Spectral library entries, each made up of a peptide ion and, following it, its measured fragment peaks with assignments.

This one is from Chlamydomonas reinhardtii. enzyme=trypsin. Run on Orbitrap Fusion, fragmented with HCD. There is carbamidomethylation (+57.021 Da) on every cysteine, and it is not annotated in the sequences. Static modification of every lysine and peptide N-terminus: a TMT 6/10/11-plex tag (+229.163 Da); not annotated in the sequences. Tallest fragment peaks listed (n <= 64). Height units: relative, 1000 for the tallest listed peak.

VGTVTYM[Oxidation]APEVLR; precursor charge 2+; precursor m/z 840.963
BEGIN PEAKS
(173.472,42)
(175.119,57) = y1
(227.102,13)
(230.170,107) = cleaved tag
(248.181,14)
(301.243,50) = a1
(326.175,15)
(329.239,60) = b1
(343.256,10)
(371.155,12)
(376.277,28)
(386.259,20) = b2
(387.274,25) = y3
(487.309,27) = b3
(509.264,13)
(525.232,11)
(558.383,15) = a4
(586.381,34) = b4
(587.381,45)
(596.341,12) = y5-NH3
(605.382,10)
(611.355,26)
(613.370,20) = y5
(659.416,13)
(684.404,15) = y6
(687.426,34) = b5
(765.953,12)
(767.441,13) = y7-CH4SO
(776.426,11)
(786.961,26)
(799.959,19)
(800.471,20)
(808.469,49)
(808.966,1000) = precursor-CH4SO++
(809.339,13)
(819.452,14)
(822.489,70) = a6
(823.482,26)
(831.466,20)
(831.969,33) = precursor-H2O++
(833.452,42)
(850.489,22) = b6
(902.460,11)
(904.497,13)
(930.498,14)
(933.524,16) = b7-CH4SO
(957.556,27)
(997.531,16) = b7
(1004.572,41)
(1028.589,22)
(1031.554,48) = y9-CH4SO
(1042.547,12)
(1068.558,25) = b8
(1130.634,14)
(1230.664,25) = b10-CH4SO
(1288.692,83) = y12-CH4SO
(1352.684,25) = y12
(1387.756,28)
(1459.795,48)
(1461.811,42)
(1462.819,69)
(1524.786,11)
(1525.787,13)
(1526.799,22)
END PEAKS
Confidence: confident

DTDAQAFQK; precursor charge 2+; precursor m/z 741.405
BEGIN PEAKS
(147.182,34)
(167.055,39)
(173.149,46)
(173.478,121)
(175.118,61)
(176.159,35)
(230.171,491) = cleaved tag
(248.179,44)
(299.060,90)
(345.196,161) = b1
(359.028,86)
(376.276,306) = y1
(446.243,41) = b2
(459.240,71)
(473.328,34)
(487.306,41) = y2-NH3
(504.335,214) = y2
(561.272,495) = b3
(564.241,34)
(632.309,154) = b4
(651.404,157) = y3
(680.345,153)
(680.856,104)
(688.884,34)
(696.369,38)
(708.907,113)
(709.881,50)
(710.374,68)
(710.867,174)
(718.395,33)
(718.894,44)
(719.387,235)
(720.379,53)
(722.443,210) = y4
(731.886,63)
(732.388,325) = precursor-H2O++
(732.891,348) = precursor-NH3++
(737.331,128)
(744.411,41)
(745.476,61)
(760.371,292) = b5
(831.410,285) = b6
(833.470,38) = y5-NH3
(850.496,81) = y5
(865.386,40)
(921.537,413) = y6
(950.475,44) = a7
(978.474,222) = b7
(1023.566,50)
(1036.558,70) = y7
(1078.520,40)
(1106.526,203) = b8
(1124.544,89)
(1137.614,176) = y8
(1138.598,82)
(1252.632,172)
(1253.655,67)
(1306.674,94)
(1307.648,95)
(1309.651,57)
(1310.650,69)
(1323.664,70)
(1324.674,1000)
(1327.682,613)
END PEAKS
Confidence: confident

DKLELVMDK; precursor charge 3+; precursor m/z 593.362
BEGIN PEAKS
(120.081,362)
(136.076,124)
(173.476,147)
(175.119,126)
(208.096,68)
(220.097,230)
(230.171,309) = cleaved tag
(248.092,93)
(285.009,115)
(299.062,62)
(305.112,84)
(322.186,71)
(345.198,89) = b1
(355.070,334)
(362.134,124)
(376.276,1000) = y1
(408.275,72) = b3++
(416.262,62)
(458.798,69)
(469.240,162)
(472.796,472) = b4++
(473.319,162)
(475.346,107)
(489.360,60)
(491.304,161) = y2
(515.339,89)
(527.268,62)
(529.339,344) = b5++
(564.878,67)
(573.337,89)
(578.873,313) = b6++
(587.361,87) = precursor-H2O+++
(598.383,141)
(622.344,391) = y3
(627.315,75)
(632.370,71)
(644.393,106) = b7++
(648.845,85)
(659.362,130)
(660.362,144)
(672.403,143)
(701.405,71)
(701.911,249) = b8++
(702.404,202)
(703.399,309) = y4-H2O
(710.911,74)
(717.462,249)
(721.413,205) = y4
(774.961,107)
(803.477,82)
(810.978,572)
(812.482,974)
(816.488,120) = y5-H2O
(817.492,132)
(823.432,93)
(834.499,155) = y5
(879.448,83)
(880.452,140)
(887.513,89)
(888.528,76)
(936.464,138)
(937.474,544)
(963.549,58) = y6
(1156.748,70) = b6
END PEAKS
Confidence: confident

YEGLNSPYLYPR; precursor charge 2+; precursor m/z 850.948
BEGIN PEAKS
(120.081,143)
(136.076,190) = immonium Y
(138.055,387)
(145.050,152)
(163.060,261)
(168.066,188)
(173.469,186)
(175.119,143) = y1
(186.077,125)
(204.087,446)
(230.171,1000) = cleaved tag
(233.129,110) = PY-CO internal
(255.145,479) = y2-NH3
(261.123,101) = PY internal
(272.172,419) = y2
(365.239,277) = a1
(376.277,170)
(393.234,424) = b1
(418.208,210) = y3-NH3
(435.238,159) = y3
(438.228,221)
(447.231,134)
(473.331,122)
(477.327,110)
(486.754,89)
(494.283,154) = a2
(515.302,189)
(515.797,92)
(522.277,549) = b2
(548.318,86) = y4
(579.296,263) = b3
(662.374,341)
(664.389,183) = a4
(692.384,367) = b4
(761.443,387)
(801.497,322)
(806.427,475) = b5
(808.438,350) = y6
(826.440,106)
(835.944,123)
(841.938,296) = precursor-H2O++
(842.439,429) = precursor-NH3++
(865.462,103) = a6
(875.451,267) = b6-H2O
(893.459,791) = b6
(895.470,244) = y7
(908.520,122)
(928.008,133)
(936.519,339)
(1009.508,314) = y8
(1038.059,524)
(1122.594,115) = y9
(1123.580,92)
(1125.572,192)
(1153.574,666) = b8
(1179.618,815) = y10
(1238.665,105) = a9
(1266.661,500) = b9
(1308.659,563) = y11
(1429.724,202) = b10
(1471.724,267)
(1543.759,414)
(1545.771,363)
(1546.774,425)
END PEAKS
Confidence: confident